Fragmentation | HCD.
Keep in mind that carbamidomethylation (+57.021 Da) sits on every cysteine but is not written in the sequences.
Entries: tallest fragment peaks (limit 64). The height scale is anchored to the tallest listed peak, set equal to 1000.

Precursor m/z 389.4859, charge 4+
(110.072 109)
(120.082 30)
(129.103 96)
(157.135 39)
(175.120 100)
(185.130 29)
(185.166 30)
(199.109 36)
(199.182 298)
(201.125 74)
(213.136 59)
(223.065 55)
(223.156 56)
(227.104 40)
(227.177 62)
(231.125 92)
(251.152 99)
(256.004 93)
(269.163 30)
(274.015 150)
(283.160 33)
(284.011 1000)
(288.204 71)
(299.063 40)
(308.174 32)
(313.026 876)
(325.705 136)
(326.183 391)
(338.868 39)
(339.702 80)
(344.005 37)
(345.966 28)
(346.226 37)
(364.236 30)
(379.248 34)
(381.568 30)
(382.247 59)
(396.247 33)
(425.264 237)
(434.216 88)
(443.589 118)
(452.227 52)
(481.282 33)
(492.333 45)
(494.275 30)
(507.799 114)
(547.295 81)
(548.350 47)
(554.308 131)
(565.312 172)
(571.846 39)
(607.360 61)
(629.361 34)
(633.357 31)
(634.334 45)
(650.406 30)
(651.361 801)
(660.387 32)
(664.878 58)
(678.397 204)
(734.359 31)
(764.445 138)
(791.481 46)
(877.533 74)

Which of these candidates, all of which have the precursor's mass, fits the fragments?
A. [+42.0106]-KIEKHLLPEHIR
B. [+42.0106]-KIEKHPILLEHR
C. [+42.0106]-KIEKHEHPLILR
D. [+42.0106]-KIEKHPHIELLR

Pick A, [+42.0106]-KIEKHLLPEHIR.

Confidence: confident, 99%
Annotated peaks:
110.072: imm H
175.120: y1
213.136: y3++
288.204: y2
326.183: y5++
338.868: y8+++
339.702: b5++
364.236: int(HLL)
379.248: int(KHL)
381.568: y9+++
396.247: b6++
425.264: y3
492.333: int(KHLL)
507.799: y8++
554.308: y4
571.846: y9++
634.334: y5-NH3
650.406: a5
651.361: y5
660.387: b5-H2O
678.397: b5
764.445: y6
791.481: b6
877.533: y7